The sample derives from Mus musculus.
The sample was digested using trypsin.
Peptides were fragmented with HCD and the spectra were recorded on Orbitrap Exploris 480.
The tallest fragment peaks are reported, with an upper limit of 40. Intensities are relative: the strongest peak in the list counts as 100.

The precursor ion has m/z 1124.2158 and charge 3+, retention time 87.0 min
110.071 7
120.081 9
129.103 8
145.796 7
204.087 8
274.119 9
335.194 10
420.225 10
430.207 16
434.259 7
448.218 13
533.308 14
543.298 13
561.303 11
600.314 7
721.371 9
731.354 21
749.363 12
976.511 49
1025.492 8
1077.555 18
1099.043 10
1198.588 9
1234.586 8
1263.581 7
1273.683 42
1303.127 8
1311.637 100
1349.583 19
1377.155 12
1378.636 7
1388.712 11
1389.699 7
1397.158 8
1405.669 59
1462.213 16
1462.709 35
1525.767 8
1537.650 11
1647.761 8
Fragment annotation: y3 = 335.194 | y4 = 434.259 | y10 = 976.511 | y11 = 1077.555 | y13 = 1273.683 | y14 = 1388.712 | y15 = 1525.767 | y22++ = 1198.588 | y24++ = 1311.637 | y25++ = 1377.155 | y26++ = 1405.669 | y27++ = 1462.213 | b5 = 448.218 | b6 = 561.303 | b8 = 749.363 | y24-NH3++ = 1303.127 | y26-NH3++ = 1397.158 | b5-H2O = 430.207 | b6-H2O = 543.298 | b7-H2O = 600.314 | b8-H2O = 731.354 | b27-H2O++ = 1378.636 | a2 = 129.103 | a5 = 420.225 | a6 = 533.308 | a8 = 721.371 | H immonium = 110.071 | F immonium = 120.081 | y27++ isotope = 1462.709
Ranked matches:
1) GVGSFIGMPESLFYC[Carbamidomethyl]SLHDPVTPGPAGYVTSK | fairly high
PTMs: carbamidomethylation on C15; Monoisotopic mass: 3369.6050 Da; Precursor error: +6.1 ppm; Matched intensity: 84%; From protein: Queuine tRNA-ribosyltransferase accessory subunit 2 (Qtrt2, B8ZXI1); Location: 80-111; Species: Mus musculus; Order not fixed by the main ion series: G1-F5, P9-E10, S11-L17, P20-V21, P23-Y28, T30-K32